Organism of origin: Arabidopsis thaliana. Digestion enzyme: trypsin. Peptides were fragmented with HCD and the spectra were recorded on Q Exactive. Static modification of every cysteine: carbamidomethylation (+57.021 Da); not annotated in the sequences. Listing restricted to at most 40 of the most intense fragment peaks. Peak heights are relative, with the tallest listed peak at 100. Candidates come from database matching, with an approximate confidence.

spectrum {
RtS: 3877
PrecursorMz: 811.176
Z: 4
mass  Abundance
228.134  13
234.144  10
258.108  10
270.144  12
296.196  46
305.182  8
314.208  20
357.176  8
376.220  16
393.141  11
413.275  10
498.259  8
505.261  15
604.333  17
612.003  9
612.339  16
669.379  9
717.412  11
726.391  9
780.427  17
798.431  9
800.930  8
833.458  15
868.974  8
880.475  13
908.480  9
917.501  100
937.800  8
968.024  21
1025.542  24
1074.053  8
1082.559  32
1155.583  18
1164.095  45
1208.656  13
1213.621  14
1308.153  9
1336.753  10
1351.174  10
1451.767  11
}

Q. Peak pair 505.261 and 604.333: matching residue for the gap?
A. Gap of 99.072 observed, consistent with residue mass 99.068 for valine (V).

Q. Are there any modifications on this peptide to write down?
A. No, nothing to report.

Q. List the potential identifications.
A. VTIVQSSTVYNDTPATIDKAEKYIVEAASK
Chance of being right: 99%

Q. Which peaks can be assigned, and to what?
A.
int(VQ): 228.13
y2: 234.14
int(TPA): 270.14
b3-H2O: 296.20
y3: 305.18
b3: 314.21
y4: 376.22
int(YND): 393.14
b4: 413.28
int(PATID): 498.26
y5: 505.26
y6: 604.33
y17^3: 612.00
y17^3 isotope: 612.34
y7: 717.41
y13^2: 726.39
b8-H2O: 798.43
y15^2: 833.46
y16^2: 868.97
y8: 880.48
y17^2: 917.50
y18^2: 968.02
y19^2: 1025.54
y20-NH3^2: 1074.05
y20^2: 1082.56
y21-NH3^2: 1155.58
y21^2: 1164.10
y11: 1208.66
y22^2: 1213.62
y12: 1336.75
y25^2: 1351.17
y13: 1451.77

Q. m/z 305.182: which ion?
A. The ion y3 gives the peak at m/z 305.182; it corresponds to the last 3 residues (ASK), charge 1+.

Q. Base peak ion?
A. That peak, m/z 917.501, is y17^2: the last 17 residues (PATIDKAEKYIVEAASK), charge 2+.

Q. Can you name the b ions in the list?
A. b3 and b4.

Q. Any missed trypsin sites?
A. Missed after K19 and K22; count 2.